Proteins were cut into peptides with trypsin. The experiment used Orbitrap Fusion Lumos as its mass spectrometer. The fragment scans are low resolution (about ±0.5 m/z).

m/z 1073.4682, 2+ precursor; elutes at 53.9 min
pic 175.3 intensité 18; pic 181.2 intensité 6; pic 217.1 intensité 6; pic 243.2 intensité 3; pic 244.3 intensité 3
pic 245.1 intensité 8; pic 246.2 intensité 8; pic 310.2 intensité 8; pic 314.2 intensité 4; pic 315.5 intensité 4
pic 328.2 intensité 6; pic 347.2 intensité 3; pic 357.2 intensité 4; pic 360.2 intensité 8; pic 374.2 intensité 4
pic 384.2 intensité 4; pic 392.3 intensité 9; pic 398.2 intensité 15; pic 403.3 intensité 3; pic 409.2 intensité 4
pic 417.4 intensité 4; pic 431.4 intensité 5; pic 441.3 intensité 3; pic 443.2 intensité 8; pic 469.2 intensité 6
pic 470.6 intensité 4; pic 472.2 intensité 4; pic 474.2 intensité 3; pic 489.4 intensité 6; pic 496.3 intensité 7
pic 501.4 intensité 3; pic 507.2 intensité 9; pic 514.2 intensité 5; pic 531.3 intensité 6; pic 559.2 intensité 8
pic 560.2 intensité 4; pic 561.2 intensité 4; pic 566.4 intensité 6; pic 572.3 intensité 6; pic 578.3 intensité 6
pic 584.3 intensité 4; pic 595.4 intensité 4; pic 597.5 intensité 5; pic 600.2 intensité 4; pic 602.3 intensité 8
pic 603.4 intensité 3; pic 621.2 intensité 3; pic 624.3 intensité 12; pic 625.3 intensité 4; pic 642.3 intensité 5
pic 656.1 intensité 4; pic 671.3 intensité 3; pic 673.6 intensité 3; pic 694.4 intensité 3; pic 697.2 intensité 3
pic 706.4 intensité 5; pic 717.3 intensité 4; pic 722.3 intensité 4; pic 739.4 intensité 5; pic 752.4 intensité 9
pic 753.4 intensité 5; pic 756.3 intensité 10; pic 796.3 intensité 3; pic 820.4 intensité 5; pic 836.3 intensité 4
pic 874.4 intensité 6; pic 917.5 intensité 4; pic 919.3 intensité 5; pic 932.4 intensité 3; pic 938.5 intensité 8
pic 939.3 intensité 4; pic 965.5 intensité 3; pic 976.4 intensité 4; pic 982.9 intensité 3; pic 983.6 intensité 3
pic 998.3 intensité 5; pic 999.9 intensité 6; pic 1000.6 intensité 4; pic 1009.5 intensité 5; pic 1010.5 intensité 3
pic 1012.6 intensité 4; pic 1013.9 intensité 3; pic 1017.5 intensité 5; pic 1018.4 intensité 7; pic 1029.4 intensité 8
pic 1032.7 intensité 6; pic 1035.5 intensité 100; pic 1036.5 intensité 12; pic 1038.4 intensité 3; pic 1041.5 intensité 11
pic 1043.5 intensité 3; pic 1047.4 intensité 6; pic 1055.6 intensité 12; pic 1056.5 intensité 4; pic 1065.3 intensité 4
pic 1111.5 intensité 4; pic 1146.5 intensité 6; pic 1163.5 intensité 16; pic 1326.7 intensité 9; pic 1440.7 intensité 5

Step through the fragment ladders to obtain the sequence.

The precursor's neutral mass is 2144.922 Da, given m/z 1073.4682 and charge 2+.

From a start of water plus a proton (19.018), the y ions read from the C-terminal end:
y1 175.3: +156.3 = R
y2 246.2: +70.9 = A
y3 409.2: +163.0 = Y
y4 496.3: +87.1 = S
y5 624.3: +128.0 = K/Q
y6 752.4: +128.1 = K/Q
y? 938.5: +186.1 = a gap consistent with W, or A + D, or E + G, or S + V
y? 1035.5: +97.0 = P
y? 1163.5: +128.0 = K/Q
y? 1326.7: +163.2 = Y
y? 1440.7: +114.0 = N
Taking the last y ion from MH+ leaves 705.2 = an unread stretch

b-ion series, N-terminus onward, starting at 1.007 (a proton):
b2 245.1: +244.1 = a gap consistent with D + E, or F + P, or L/I + M, or M(+15.99) + P
b4 507.2: +262.1 = a gap consistent with D + F, or D + M(+15.99), or M + M, or V + Y
b5 578.3: +71.1 = A
b6 706.4: +128.1 = K/Q
b7 820.4: +114.0 = N
b8 983.6: +163.2 = Y
b9 1111.5: +127.9 = K/Q

Partial sequence: {244.1}{262.1}A(K/Q)NY(K/Q)P{186.1}(K/Q)(K/Q)SYAR.

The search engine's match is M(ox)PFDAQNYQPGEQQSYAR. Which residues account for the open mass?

244.1 = M(ox)P (calculated 244.088)
262.1 = FD (calculated 262.095)
186.1 = GE (calculated 186.064)
The peptide's calculated mass is 2144.922 Da.

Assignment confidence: very strong
Assignments:
175.3,y1
246.2,y2
409.2,y3
496.3,y4
624.3,y5
752.4,y6
938.5,y8
1035.5,y9
1163.5,y10
1326.7,y11
1440.7,y12
245.1,b2
507.2,b4
578.3,b5
706.4,b6
820.4,b7
983.6,b8
1111.5,b9
1017.5,y9-H2O
374.2,b3-H2O
965.5,b8-H2O
217.1,a2
392.3,b3 or y3-NH3
625.3,y5 isotope
753.4,y6 isotope
1036.5,y9 isotope